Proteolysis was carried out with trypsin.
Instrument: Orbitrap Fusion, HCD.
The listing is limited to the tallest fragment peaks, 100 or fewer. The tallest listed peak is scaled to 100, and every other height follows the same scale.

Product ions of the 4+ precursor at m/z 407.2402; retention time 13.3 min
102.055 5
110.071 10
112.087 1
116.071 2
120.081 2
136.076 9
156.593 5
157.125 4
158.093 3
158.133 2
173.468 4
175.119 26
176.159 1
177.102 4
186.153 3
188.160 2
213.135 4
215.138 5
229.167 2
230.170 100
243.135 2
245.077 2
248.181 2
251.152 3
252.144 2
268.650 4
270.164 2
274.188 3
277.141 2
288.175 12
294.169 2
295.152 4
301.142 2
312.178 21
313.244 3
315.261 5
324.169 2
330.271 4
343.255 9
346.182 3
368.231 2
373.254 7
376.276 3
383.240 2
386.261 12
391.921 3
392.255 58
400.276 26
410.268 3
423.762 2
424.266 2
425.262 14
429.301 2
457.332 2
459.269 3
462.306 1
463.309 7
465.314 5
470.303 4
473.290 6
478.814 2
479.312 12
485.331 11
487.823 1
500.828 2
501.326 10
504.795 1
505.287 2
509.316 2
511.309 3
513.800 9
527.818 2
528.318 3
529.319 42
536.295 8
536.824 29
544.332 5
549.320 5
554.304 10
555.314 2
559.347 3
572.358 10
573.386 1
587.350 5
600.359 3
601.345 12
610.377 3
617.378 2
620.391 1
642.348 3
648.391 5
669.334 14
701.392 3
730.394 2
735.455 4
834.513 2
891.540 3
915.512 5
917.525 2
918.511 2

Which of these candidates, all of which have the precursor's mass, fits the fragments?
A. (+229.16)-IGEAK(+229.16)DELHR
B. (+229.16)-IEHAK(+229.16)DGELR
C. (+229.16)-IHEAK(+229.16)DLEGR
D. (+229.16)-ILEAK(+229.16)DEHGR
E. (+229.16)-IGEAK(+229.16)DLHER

Option A. b and y ion matches: 17 for A, 4 for B, 4 for C, 3 for D and 12 for E.

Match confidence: 99%
Interpreted peaks: tag ion 230.170, b3 529.319, b6 2+ 536.824, b2 400.276, y1 175.119, y2 312.178, y5 669.334, y3 425.262, b7 2+ 601.345, b5 2+ 479.312, a3 501.326, y4 554.304, a4 572.358, Imm-H 110.071, b1 343.255, y6 2+ 513.800, y4-H2O 536.295, internal-K(+229.16)D 473.290, y7 2+ 549.320, Imm-E 102.055, y2 2+ 156.593, internal-AK(+229.16)D 544.332, internal-EL-CO 215.138, a1 315.261, y4-H2O 2+ 268.650, b5-H2O 2+ 470.303, y3 2+ 213.135, y2-NH3 295.152, y9 2+ 642.348, internal-LH 251.152, b3-H2O 511.309, b4 600.359, y1-NH3 158.093, internal-EL 243.135, y6-NH3 2+ 505.287, y2-H2O 294.169, b6-H2O 2+ 527.818, internal-AK(+229.16) 429.301, internal-DE 245.077, Imm-R-NH3 112.087, y6-H2O 2+ 504.795